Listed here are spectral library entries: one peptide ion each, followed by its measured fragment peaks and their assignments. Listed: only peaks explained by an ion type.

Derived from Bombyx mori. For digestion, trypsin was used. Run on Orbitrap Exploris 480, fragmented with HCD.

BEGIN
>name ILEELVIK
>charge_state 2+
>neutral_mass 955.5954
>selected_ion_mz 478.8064
129.102 20.97 = y1-H2O
130.087 6.93 = y1-NH3
147.113 12.98 = y1
199.181 100.00 = a2
227.176 47.71 = b2
260.197 6.25 = y2
372.177 11.30 = int LEE
730.437 13.09 = y6
843.523 11.15 = y7
END
Probability: 98%

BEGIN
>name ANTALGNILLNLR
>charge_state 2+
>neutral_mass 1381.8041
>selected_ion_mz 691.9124
145.097 4.19 = int TA-CO
158.093 4.65 = a2
169.061 6.53 = b2-NH3
173.093 5.70 = int TA
175.119 19.26 = y1
186.088 23.39 = b2
200.140 8.12 = int NI-CO
216.098 7.17 = int NT
228.135 5.16 = int NI
269.125 31.13 = b3-H2O
285.157 5.32 = int LGN
287.136 21.91 = b3
288.203 5.52 = y2
340.161 18.37 = b4-H2O
341.144 4.14 = b4-NH3
358.174 8.14 = b4
398.241 3.79 = int LGNI
402.249 10.25 = y3
515.333 14.61 = y4
628.418 28.17 = y5
741.500 13.05 = y6
855.545 18.10 = y7
895.547 3.96 = y8-NH3
912.566 100.00 = y8
1025.653 57.42 = y9
1096.687 25.15 = y10
1197.742 9.84 = y11
END
Probability: 99%

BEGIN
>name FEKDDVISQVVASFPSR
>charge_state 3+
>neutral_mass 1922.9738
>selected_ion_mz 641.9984
175.119 20.65 = y1
249.124 95.77 = a2
315.168 7.50 = int SQV
342.178 24.10 = y3-NH3
359.205 22.42 = y3
506.273 18.86 = y4
531.761 7.82 = b9++
593.306 59.82 = y5
635.265 7.42 = b5
664.343 94.94 = y6
734.338 39.57 = b6
763.412 100.00 = y7
847.422 22.77 = b7
862.484 28.06 = y8
1062.516 22.13 = b9
1161.583 8.09 = b10
END
Probability: 99%

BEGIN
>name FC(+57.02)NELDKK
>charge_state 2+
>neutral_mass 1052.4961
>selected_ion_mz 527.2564
120.081 100.00 = Imm-F
129.103 72.36 = y1-H2O
130.087 36.16 = y1-NH3
147.113 52.59 = y1
275.208 20.65 = y2
308.107 12.65 = b2
453.723 10.87 = y7++
746.407 31.35 = y6
906.438 21.77 = y7
END
Probability: 99%

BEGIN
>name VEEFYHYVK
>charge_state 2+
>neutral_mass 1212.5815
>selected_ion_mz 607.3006
129.103 100.00 = y1-H2O
130.087 34.23 = y1-NH3
136.076 37.15 = Imm-Y
147.113 84.17 = y1
201.124 55.26 = a2
229.122 23.71 = b2
246.182 11.71 = y2
409.247 10.98 = y3
546.311 11.05 = y4
856.439 13.39 = y6
985.480 17.15 = y7
END
Probability: 99%